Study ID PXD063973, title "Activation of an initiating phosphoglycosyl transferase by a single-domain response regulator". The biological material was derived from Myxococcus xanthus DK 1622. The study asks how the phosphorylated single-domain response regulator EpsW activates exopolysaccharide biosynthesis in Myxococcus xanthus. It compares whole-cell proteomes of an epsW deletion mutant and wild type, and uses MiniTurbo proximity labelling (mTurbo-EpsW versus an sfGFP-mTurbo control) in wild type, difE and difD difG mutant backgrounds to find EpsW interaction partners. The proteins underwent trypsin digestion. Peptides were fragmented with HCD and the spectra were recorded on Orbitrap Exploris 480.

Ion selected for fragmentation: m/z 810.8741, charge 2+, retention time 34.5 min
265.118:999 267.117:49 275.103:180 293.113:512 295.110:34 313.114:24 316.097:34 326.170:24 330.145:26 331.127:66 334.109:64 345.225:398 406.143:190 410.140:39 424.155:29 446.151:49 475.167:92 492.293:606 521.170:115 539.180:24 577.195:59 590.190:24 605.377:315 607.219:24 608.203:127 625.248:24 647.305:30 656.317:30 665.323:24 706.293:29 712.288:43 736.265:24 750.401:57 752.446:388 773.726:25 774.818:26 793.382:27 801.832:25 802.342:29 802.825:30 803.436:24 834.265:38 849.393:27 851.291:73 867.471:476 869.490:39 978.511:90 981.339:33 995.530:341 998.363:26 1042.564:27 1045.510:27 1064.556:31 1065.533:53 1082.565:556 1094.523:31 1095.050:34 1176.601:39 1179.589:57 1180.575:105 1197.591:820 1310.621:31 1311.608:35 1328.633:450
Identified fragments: 345.225 y3, 492.293 y4, 605.377 y5, 752.446 y6, 867.471 y7, 995.530 y8, 1082.565 y9, 1197.591 y10, 1328.633 y11, 293.113 b2, 424.155 b3, 539.180 b4, 978.511 y8-17, 1064.556 y9-18, 1065.533 y9-17, 1179.589 y10-18, 1310.621 y11-18, 1311.608 y11-17, 275.103 b2-18, 406.143 b3-18, 521.170 b4-18, 608.203 b5-18, 736.265 b6-18, 851.291 b7-18, 998.363 b8-18, 265.118 a2, 267.117 internal YM-28, 295.110 internal YM, 313.114 internal DSQ-18, 316.097 internal MDS-18, 331.127 internal DSQ, 334.109 internal MDS, 410.140 internal YMD, 446.151 internal DSQD
Peptide: EYMDSQDFLFLGR
Probability correct: 99%
Alternatives: n/a
Mods: none
Precursor error: +2.9 ppm
Explained intensity: 87%
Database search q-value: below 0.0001
Protein match: Glutamine--fructose-6-phosphate aminotransferase [isomerizing] (glmS, A0AAE6FX39)
Protein positions: 461-473
Species: Myxococcus xanthus
Precursor neutral mass: 1619.734 Da
Order taken from the database: E1-Y2, L11-R13